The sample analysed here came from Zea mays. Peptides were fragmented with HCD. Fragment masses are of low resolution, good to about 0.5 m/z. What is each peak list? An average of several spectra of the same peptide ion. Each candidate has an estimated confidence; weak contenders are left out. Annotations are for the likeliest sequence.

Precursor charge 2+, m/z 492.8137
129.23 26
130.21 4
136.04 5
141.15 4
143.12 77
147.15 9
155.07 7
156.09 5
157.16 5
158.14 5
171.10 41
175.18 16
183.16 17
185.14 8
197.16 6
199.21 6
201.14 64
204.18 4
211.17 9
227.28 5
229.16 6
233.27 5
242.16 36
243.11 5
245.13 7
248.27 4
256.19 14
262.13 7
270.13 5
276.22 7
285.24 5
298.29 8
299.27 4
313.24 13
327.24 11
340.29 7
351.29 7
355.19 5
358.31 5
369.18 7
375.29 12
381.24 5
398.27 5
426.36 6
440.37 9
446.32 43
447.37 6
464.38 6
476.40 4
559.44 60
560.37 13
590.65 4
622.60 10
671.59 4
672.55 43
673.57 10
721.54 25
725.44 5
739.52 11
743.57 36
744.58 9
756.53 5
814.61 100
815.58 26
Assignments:
mz,ion
175.18,y1 +R
262.13,y2 +S
375.29,y3 +L
446.32,y4 +A
559.44,y5 +L
672.55,y6 +I
743.57,y7 +A
814.61,y8 +A
171.10,b2 +AV
242.16,b3 +A
313.24,b4 +A
426.36,b5 +I
157.16,y1-H2O
358.31,y3-NH3
725.44,y7-H2O
143.12,a2
285.24,a4
447.37,y4 isotope
560.37,y5 isotope
673.57,y6 isotope
744.58,y7 isotope
815.58,y8 isotope
Candidates:
1. AVAAILALSR - very high, 99%
Molecular formula: C44H81N13O12 | Explained intensity: 61%